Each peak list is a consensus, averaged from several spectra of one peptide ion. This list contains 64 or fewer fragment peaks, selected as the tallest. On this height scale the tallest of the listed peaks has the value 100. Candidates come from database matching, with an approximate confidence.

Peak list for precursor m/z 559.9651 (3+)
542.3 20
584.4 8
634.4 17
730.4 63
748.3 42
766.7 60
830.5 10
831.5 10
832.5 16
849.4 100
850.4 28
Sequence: KGVAINFVTNDDKEK
Confidence: 0.90
Formula: C73H120N20O25; Explained intensity: 90%; Cleavages seen: 5 of 14
Fragment matches: 634.4 (y5+) | 748.3 (y6+) | 849.4 (y7+) | 730.4 (b7+) | 766.7 (b14++) | 831.5 (y7-H2O+) | 832.5 (y7-NH3+) | 850.4 (y7+ iso1)

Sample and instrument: Sample species: Plasmodium falciparum. Fragmentation method: CID. MS2 resolution: low (0.5 m/z tolerance).